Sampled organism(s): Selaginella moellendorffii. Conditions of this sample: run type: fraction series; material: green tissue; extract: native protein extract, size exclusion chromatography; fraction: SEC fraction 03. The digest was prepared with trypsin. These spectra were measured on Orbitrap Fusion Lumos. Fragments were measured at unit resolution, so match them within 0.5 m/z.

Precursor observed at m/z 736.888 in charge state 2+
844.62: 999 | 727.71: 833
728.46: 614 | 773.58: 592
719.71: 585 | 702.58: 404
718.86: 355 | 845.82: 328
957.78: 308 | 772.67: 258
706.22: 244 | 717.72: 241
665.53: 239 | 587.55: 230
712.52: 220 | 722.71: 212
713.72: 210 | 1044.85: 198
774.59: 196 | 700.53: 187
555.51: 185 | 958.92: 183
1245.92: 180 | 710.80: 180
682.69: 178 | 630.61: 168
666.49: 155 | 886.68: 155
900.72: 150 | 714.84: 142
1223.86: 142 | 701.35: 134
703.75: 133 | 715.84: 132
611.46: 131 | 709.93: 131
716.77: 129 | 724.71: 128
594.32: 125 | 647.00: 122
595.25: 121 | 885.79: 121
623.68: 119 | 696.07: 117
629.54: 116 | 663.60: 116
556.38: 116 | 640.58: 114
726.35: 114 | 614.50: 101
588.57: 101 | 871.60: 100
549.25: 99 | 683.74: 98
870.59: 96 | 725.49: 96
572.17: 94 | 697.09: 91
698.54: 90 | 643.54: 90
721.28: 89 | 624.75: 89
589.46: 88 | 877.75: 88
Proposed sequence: LNSNSLAADANALAK [99%]
Formula: C61H105N19O23
Theoretical neutral mass: 1471.7631 Da
Backbone bonds with an ion: 7 of 14
Measured neutral mass: 1471.761 Da
Peaks accounted for: y6 587.55 | y6 iso1 588.57 | b6-H2O 611.46 | y13++ 623.68 | b6 629.54 | b7 700.53 | y7 702.58 | y7 iso1 703.75 | parent-H2O++ 727.71 | y8 773.58 | y8 iso1 774.59 | y9 844.62 | y9 iso1 845.82 | b9 886.68 | y10 957.78 | y10 iso1 958.92 | y11 1044.85 | y13 1245.92